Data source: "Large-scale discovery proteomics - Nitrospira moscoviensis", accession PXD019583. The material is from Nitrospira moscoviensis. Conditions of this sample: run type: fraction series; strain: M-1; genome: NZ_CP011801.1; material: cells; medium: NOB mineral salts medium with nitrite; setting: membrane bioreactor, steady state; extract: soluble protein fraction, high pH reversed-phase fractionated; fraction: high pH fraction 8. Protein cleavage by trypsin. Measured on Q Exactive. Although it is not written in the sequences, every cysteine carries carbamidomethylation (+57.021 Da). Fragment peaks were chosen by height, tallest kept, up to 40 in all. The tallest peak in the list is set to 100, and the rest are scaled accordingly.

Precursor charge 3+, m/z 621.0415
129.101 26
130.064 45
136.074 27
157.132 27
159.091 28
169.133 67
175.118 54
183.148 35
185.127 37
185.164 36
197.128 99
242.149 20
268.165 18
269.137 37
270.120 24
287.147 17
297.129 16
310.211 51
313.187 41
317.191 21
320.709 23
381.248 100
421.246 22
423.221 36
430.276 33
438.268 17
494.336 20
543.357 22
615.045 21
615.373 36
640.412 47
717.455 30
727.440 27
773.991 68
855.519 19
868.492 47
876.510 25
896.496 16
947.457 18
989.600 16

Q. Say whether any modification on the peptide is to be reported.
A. No modifications to list.

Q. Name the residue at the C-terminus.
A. Arginine (R).

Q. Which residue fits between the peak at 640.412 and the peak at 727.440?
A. The gap equals 87.028 and corresponds to serine (S), which has a residue mass of 87.032.

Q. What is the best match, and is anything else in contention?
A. QWLVRPLIQSPLIAAR
How sure: high, 99%

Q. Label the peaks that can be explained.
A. 175.118 = y1, 317.191 = y3, 430.276 = y4, 543.357 = y5, 640.412 = y6, 320.709 = y6 2+, 727.440 = y7, 717.455 = y13 2+, 773.991 = y14 2+, 297.129 = b2-H2O, 876.510 = b7-NH3, 438.268 = b7-H2O 2+, 989.600 = b8-NH3, 287.147 = a2, 615.045 = precursor-H2O 3+, 615.373 = precursor-NH3 3+, 159.091 = Imm-W

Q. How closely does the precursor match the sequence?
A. A theoretical m/z of 621.0439 puts the error at -3.8 ppm.

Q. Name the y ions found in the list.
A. y1, y3, y4, y5, y6, y7, y13 and y14.